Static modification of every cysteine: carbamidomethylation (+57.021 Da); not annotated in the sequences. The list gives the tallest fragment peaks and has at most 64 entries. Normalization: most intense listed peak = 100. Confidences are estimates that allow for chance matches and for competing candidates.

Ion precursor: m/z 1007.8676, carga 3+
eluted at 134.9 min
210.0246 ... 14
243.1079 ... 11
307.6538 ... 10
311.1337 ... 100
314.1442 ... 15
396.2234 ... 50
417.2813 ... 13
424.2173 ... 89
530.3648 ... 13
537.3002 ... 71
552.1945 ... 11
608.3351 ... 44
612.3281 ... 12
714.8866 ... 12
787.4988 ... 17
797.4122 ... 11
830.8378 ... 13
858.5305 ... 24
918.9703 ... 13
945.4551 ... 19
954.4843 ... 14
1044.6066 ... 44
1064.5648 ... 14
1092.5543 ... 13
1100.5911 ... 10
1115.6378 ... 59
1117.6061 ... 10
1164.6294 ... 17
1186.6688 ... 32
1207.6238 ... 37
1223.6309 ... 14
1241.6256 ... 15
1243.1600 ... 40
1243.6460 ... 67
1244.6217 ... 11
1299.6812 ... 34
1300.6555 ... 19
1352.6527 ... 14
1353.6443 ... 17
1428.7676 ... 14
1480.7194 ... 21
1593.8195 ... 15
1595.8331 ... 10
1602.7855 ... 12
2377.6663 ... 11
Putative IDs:
1) (pyro)-QAQILASEAEKAEQINQAAGEASAVLAKAK	99%
Mods: cyclisation to pyroglutamate on the N-terminus; Formula: C129H217N37O46; Calculated monoisotopic mass: 3020.5778 Da; Intensity explained: 75%; Cleavages seen: 15 of 29; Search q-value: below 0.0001; Neutral mass: 3020.581 Da
Assigned peaks: 311.1337 [b3], 424.2173 [b4], 537.3002 [b5], 1115.6378 [y12], 396.2234 [a4], 1044.6066 [y11], 608.3351 [b6], 1243.1600 [y25(2+)], 1207.6238 [y24(2+)], 1299.6812 [y26(2+)], 1186.6688 [y13], 858.5305 [y9], 1480.7194 [b14], 945.4551 [b18-NH3(2+)], 787.4988 [y8], 1353.6443 [b13 iso1], 314.1442 [int. NQA], 1593.8195 [b15], 1428.7676 [y15], 1352.6527 [b13], 1223.6309 [b12], 530.3648 [y5], 417.2813 [y4], 714.8866 [y15(2+)], 612.3281 [b12(2+)], 797.4122 [b15(2+)], 243.1079 [int. NQ]

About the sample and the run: The study's record names Homo sapiens and Mus musculus. The protein sample was treated with trypsin for digestion. Spectra from Q Exactive.